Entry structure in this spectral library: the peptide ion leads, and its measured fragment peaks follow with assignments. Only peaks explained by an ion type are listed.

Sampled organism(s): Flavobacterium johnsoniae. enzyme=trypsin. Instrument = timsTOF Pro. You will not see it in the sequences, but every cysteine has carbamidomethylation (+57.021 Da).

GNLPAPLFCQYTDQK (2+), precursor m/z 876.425
257.157	4 (a3)
275.177	3 (y2)
285.153	5 (b3)
382.205	7 (b4)
390.204	3 (y3)
436.215	3 (b5-NH3)
491.247	7 (y4)
650.307	9 (y10++)
663.381	3 (b7)
790.890	3 (y13++)
942.411	3 (y7)
1202.552	3 (y9)
1299.601	18 (y10)
1300.598	23 (y10 M+1)
1467.693	100 (y12)
Estimated confidence: 99%

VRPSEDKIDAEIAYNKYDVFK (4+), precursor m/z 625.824
239.149	7 (b2-NH3)
294.179	8 (y2)
393.247	6 (y3)
429.198	5 (int(IDAE))
463.258	3 (b8++)
508.278	9 (y4)
520.778	3 (b9++)
557.258	3 (int(PSEDK))
569.303	13 (b5)
606.326	4 (y15+++)
630.828	4 (y10++)
671.343	15 (y5)
677.363	4 (b12++)
684.329	16 (b6)
785.386	4 (b20+++)
794.412	3 (b14++)
913.472	3 (y7)
1040.526	4 (b9)
1147.575	11 (y9)
2500.274	100 (prec)
Estimated confidence: 99%

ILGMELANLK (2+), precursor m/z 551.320
374.239	5 (y3)
428.248	5 (y4-NH3)
431.196	4 (int(LGME))
445.276	11 (y4)
558.362	19 (y5)
687.406	34 (y6)
818.444	15 (y7)
858.440	12 (y8-NH3)
875.464	100 (y8)
955.534	2 (b9)
971.533	2 (y9-NH3)
988.550	42 (y9)
Estimated confidence: 99%